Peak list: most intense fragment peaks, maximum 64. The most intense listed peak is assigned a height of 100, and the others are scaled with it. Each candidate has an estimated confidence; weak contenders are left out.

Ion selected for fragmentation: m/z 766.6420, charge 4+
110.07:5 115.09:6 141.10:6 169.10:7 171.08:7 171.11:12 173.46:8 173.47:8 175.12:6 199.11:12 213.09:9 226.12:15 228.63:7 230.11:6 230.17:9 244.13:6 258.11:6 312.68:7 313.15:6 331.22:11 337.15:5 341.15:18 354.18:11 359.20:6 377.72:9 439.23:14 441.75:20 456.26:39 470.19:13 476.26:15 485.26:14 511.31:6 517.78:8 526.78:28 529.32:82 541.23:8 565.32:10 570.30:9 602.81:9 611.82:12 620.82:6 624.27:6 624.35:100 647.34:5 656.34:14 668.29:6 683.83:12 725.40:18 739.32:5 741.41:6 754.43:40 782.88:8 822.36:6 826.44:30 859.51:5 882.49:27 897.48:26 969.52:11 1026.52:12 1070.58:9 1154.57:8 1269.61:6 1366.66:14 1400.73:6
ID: (+229.16)-TPTPQQSTSTAAVPTPDQEATTPAPPSR
Confidence in the match: 0.99
PTMs: a TMT 6/10/11-plex tag on the N-terminus; Calculated monoisotopic mass: 3062.5359 Da; Matched intensity: 73%; Bonds covered: 18 of 27; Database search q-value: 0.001; Precursor neutral mass: 3062.539 Da; Residues whose order the peaks leave open: P2-T3, P4-Q5, S9-A12, P14-T15, D17-Q18, P23-A24, P26-S27
Assigned peaks:
141.10,PA-CO internal
169.10,PA internal
171.11,AV internal
175.12,y1
199.11,PT internal
213.09,PD internal
226.12,PQ internal
228.63,y4(2+)
230.11,QE-CO internal
230.17,tag ion
244.13,TAA internal
258.11,QE internal
312.68,y6(2+)
331.22,b1
341.15,PDQ internal
354.18,PQQ internal
359.20,y3
439.23,y4-NH3
456.26,y4
470.19,PDQE internal
511.31,b3-H2O
529.32,b3
541.23,PDQEA internal
624.35,y6
668.29,PTPDQE internal
683.83,y13(2+)
725.40,y7
754.43,b5
782.88,y15(2+)
826.44,y8
882.49,b6
897.48,y9
969.52,b7
1026.52,y10
1070.58,b8
1269.61,y12
1366.66,y13
1400.73,b12

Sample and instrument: In terms of species, the sample is from Thermochaetoides thermophila. Recorded for this sample: strain: CGMCC 3.17990; material: mycelium; medium: CCM medium; time: 3 days growth; temperature: 30, 50 and 55 °C mixed in one TMT set; fraction: 4. The proteins underwent trypsin digestion. Mass spectrometer: Q Exactive Plus. Fragmentation method: HCD.